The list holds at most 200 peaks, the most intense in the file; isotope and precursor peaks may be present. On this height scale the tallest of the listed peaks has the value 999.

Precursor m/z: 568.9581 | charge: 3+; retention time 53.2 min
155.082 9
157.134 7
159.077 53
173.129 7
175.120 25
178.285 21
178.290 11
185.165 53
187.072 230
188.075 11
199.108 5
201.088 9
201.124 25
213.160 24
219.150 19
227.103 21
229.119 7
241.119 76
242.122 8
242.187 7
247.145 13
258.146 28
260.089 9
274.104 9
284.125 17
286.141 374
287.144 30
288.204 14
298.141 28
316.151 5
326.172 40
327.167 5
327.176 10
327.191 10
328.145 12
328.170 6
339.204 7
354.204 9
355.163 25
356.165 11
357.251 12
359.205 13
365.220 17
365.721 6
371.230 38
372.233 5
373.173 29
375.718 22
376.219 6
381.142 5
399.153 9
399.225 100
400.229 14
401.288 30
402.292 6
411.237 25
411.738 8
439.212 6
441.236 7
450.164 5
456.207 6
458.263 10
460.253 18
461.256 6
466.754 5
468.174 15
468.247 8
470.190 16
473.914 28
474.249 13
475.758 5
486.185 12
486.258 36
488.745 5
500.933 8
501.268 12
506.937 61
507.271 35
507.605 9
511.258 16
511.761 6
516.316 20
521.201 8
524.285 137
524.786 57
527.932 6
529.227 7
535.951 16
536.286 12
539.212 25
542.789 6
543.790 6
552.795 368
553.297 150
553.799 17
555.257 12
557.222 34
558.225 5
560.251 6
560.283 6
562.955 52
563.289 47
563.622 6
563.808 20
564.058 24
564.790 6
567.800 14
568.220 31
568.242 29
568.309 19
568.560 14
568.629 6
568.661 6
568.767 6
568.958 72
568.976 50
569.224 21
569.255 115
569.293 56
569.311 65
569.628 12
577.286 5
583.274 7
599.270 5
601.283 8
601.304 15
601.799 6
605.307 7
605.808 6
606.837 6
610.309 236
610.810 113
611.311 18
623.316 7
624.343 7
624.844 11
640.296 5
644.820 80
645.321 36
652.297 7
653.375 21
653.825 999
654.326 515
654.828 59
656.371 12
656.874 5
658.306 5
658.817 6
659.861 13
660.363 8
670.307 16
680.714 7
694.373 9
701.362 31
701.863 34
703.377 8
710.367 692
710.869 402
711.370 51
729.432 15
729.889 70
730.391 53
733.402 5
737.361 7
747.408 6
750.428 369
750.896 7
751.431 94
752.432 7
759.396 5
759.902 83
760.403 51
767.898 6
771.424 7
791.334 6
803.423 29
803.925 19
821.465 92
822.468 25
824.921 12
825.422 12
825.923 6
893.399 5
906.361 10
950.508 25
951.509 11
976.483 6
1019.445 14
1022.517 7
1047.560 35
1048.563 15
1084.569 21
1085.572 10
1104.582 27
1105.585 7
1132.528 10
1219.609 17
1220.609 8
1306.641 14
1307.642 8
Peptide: unassigned

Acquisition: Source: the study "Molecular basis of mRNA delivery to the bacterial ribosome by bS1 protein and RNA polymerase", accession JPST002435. The material is from Escherichia coli. Sample conditions: fraction: peptide SEC fraction 9. Enzymatic digestion was performed using trypsin. Tandem mass spectra were obtained on Orbitrap Fusion Lumos by means of HCD fragmentation.